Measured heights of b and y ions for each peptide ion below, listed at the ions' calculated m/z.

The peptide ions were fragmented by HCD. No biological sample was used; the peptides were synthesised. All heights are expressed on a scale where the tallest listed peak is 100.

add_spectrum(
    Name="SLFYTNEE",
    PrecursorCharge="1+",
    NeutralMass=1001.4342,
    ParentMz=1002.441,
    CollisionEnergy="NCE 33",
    mz_values=np.array([148.0604, 201.1234, 277.1030, 348.1918, 391.1460, 492.1936, 511.2551, 612.3028, 655.2570, 802.3254, 855.3883]),
    intensity_values=np.array([3, 76, 17, 100, 19, 18, 9, 8, 19, 3, 5]),
    label=["y1", "b2", "y2", "b3", "y3", "y4", "b4", "b5", "y5", "y6", "b7"]
)

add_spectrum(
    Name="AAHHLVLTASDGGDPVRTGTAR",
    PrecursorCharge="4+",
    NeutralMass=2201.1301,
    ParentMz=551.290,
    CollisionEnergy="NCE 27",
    mz_values=np.array([175.1190, 315.1795, 371.7216, 417.1993, 422.2454, 429.2512, 453.8919, 457.7640, 481.5723, 486.7647, 487.5745, 501.2800, 515.2755, 530.2834, 543.7861, 558.7935, 587.3042, 601.2996, 629.3518, 644.8157, 673.3284, 680.3342, 687.3593, 721.8548, 730.8580, 742.4359, 787.4001, 843.4835, 914.5207]),
    intensity_values=np.array([3, 10, 12, 4, 21, 49, 1, 8, 5, 2, 2, 5, 8, 14, 61, 2, 1, 54, 30, 100, 2, 56, 3, 6, 40, 16, 13, 7, 2]),
    label=["y1", "b6^2", "b7^2", "b4", "b8^2", "y8^2", "y14^3", "b9^2", "b15^3", "y9^2", "y15^3", "b10^2", "y10^2", "b5", "y11^2", "b11^2", "b12^2", "y12^2", "b6", "y13^2", "b14^2", "y14^2", "y20^3", "b15^2", "y15^2", "b7", "y16^2", "b8", "b9"]
)

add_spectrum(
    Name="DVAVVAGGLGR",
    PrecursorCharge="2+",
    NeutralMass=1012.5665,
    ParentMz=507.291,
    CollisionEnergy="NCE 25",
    mz_values=np.array([175.1190, 215.1026, 232.1404, 286.1397, 315.1901, 345.2245, 364.7243, 385.2082, 400.2429, 402.2459, 459.2674, 484.2766, 530.3045, 555.3137, 612.3351, 629.3729, 728.4413, 799.4785]),
    intensity_values=np.array([1, 34, 3, 76, 5, 2, 2, 52, 4, 9, 50, 16, 67, 8, 2, 100, 25, 31]),
    label=["y1", "b2", "y2", "b3", "y7^2", "y3", "y8^2", "b4", "y9^2", "y4", "y5", "b5", "y6", "b6", "b7", "y7", "y8", "y9"]
)

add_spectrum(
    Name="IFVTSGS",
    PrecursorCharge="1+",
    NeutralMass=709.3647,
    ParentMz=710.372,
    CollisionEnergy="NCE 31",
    mz_values=np.array([163.0713, 250.1034, 261.1598, 351.1510, 360.2282, 450.2195, 461.2758]),
    intensity_values=np.array([9, 9, 100, 16, 22, 9, 8]),
    label=["y2", "y3", "b2", "y4", "b3", "y5", "b4"]
)

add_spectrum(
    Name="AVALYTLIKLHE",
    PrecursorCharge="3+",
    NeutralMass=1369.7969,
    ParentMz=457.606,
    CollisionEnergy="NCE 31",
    mz_values=np.array([171.1128, 242.1499, 285.1194, 376.7369, 398.2034, 427.2607, 508.7924, 526.2984, 543.8497, 565.3344, 600.8530, 639.3824, 752.4665, 853.5142, 1016.5775]),
    intensity_values=np.array([100, 15, 52, 12, 26, 34, 86, 46, 9, 39, 71, 68, 53, 100, 53]),
    label=["b2", "b3", "y2", "y6^2", "y3", "y7^2", "y8^2", "y4", "b10^2", "y9^2", "y10^2", "y5", "y6", "y7", "y8"]
)

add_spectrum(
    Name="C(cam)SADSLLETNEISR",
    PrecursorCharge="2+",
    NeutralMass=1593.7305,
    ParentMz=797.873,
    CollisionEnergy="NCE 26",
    mz_values=np.array([175.1190, 248.0699, 262.1510, 319.1071, 375.2350, 434.1340, 504.2776, 521.1660, 618.3206, 634.2501, 719.3682, 747.3342, 848.4108, 876.3768, 961.4949, 977.4244, 1074.5790, 1161.6110, 1220.5100, 1276.6379, 1333.5940, 1347.6750, 1434.7070]),
    intensity_values=np.array([5, 19, 16, 17, 7, 28, 6, 12, 16, 14, 51, 12, 85, 7, 100, 2, 29, 30, 2, 24, 2, 17, 1]),
    label=["y1", "b2", "y2", "b3", "y3", "b4", "y4", "b5", "y5", "b6", "y6", "b7", "y7", "b8", "y8", "b9", "y9", "y10", "b11", "y11", "b12", "y12", "y13"]
)